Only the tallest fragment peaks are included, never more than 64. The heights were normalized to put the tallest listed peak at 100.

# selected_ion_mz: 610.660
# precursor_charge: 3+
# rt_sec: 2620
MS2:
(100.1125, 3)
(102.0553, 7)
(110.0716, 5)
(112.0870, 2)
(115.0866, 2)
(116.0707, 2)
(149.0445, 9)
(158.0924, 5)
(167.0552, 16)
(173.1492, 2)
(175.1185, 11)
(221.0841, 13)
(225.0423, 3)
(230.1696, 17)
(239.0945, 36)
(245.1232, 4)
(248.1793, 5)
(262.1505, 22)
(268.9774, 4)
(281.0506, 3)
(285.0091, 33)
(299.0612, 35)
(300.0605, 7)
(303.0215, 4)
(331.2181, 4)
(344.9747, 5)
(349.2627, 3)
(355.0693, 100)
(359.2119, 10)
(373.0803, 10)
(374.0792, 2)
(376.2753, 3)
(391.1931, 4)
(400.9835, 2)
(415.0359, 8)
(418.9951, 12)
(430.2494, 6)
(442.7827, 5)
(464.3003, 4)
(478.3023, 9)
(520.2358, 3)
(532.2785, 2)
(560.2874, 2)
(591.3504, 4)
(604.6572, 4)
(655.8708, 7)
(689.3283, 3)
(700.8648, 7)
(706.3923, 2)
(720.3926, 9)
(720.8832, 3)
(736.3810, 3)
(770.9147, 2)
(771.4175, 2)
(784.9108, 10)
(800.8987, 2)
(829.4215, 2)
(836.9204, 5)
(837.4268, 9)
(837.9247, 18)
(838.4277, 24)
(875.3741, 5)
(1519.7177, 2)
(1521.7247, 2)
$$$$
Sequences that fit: {"[TMT6plex]-EAPK[TMT6plex]APEEEESR": "99%"}
PTMs: a TMT 6/10/11-plex tag on the N-terminus and a TMT 6/10/11-plex tag on K4
Calculated monoisotopic mass: 1828.9573 Da
Matched intensity: 27%
Precursor neutral mass: 1828.958 Da
Order taken from the database: P3-K4, P6-E7
Ion assignments: 262.1505: y2, 230.1696: tag ion, 175.1185: y1, 359.2119: b1, 784.9108: b10²⁺, 720.3926: b9²⁺, 478.3023: b5²⁺, 102.0553: immonium E, 655.8708: b8²⁺, 700.8648: y10²⁺, 430.2494: b2, 158.0924: y1-NH3, 442.7827: b4²⁺, 875.3741: y7, 604.6572: p-H2O³⁺, 591.3504: b7²⁺, 331.2181: a1, 245.1232: y2-NH3, 391.1931: y3, 736.3810: y11²⁺, 520.2358: y4, 112.0870: immonium R-NH3

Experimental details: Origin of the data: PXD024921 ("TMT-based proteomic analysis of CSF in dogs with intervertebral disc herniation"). organism=Canis lupus familiaris. Sample conditions: material: cerebrospinal fluid; multiplexed groups: intervertebral disc herniation and healthy control, with pooled internal standard. Protease used: trypsin. Measurements were performed with Q Exactive Plus as the instrument.